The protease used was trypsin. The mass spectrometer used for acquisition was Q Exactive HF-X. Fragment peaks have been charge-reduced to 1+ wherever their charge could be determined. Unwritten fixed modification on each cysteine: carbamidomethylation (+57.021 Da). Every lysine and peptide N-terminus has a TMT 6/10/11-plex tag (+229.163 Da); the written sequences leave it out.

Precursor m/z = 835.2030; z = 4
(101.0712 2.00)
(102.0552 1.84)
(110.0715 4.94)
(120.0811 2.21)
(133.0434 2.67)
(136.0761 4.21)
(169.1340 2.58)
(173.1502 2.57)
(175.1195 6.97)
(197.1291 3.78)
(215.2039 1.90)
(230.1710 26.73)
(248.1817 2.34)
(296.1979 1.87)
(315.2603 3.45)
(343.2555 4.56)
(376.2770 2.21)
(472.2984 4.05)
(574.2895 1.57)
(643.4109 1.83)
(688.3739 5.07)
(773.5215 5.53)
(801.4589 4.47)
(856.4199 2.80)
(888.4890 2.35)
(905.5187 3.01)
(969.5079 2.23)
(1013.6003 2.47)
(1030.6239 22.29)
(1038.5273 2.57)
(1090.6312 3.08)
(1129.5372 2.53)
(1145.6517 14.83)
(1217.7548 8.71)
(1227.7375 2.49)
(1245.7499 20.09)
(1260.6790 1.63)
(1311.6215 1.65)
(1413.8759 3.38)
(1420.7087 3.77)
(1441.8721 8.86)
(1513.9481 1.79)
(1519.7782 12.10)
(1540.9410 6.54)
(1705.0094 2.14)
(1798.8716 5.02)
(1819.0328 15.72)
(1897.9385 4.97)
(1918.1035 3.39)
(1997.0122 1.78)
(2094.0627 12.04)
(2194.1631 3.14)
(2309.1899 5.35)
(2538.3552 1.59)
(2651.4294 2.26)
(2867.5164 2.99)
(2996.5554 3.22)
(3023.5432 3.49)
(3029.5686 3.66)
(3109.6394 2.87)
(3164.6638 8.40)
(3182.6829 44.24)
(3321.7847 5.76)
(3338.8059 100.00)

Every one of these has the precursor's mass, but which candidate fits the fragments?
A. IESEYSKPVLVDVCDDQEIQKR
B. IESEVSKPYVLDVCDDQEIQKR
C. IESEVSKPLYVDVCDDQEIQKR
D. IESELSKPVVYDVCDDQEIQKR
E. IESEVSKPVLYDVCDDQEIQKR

D, that is, IESELSKPVVYDVCDDQEIQKR. Matched b and y ions per candidate: 12 for A, 12 for B, 13 for C, 17 for D and 13 for E.

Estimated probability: 99%
Matched peaks:
101.0712: imm(Q)
102.0552: imm(E)
133.0434: imm(C(cam))
136.0761: imm(Y)
175.1195: y1
230.1710: tag ion
296.1979: internal-PVV
315.2603: a1
343.2555: b1
472.2984: b2
574.2895: internal-PVVYD
643.4109: y3-NH3
688.3739: b4
773.5215: y4
801.4589: b5
888.4890: b6
1013.6003: y6-NH3
1030.6239: y6
1038.5273: y15-NH3++
1145.6517: y7
1217.7548: a7
1227.7375: b7-H2O
1245.7499: b7
1260.6790: y8
1413.8759: a9
1420.7087: y9
1441.8721: b9
1519.7782: y10
1540.9410: b10
1819.0328: b12
1918.1035: b13